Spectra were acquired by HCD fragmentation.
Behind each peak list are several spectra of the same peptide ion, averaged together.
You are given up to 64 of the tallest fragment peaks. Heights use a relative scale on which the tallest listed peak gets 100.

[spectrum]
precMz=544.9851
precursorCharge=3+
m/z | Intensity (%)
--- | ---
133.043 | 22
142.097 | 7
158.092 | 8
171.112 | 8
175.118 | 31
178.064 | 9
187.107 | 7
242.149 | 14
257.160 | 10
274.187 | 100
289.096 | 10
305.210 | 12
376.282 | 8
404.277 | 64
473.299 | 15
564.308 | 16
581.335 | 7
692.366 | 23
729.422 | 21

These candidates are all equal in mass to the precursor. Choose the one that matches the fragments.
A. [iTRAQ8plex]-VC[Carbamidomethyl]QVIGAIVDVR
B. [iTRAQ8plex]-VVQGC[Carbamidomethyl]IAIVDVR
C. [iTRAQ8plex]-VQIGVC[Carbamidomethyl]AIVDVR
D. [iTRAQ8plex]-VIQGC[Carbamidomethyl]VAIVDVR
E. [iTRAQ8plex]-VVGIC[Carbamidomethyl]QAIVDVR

The answer is A. b and y ions that find a matching peak: 6 for A, 3 for B, 3 for C, 3 for D and 3 for E.

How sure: confident
Ions assigned:
133.04	Imm-C(cam)
158.09	y1-NH3
171.11	internal IG
175.12	y1
242.15	internal IGA
257.16	y2-NH3
274.19	y2
289.10	internal C[Carbamidomethyl]Q
305.21	whole tag
376.28	a1
404.28	b1
564.31	b2
692.37	b3
729.42	y7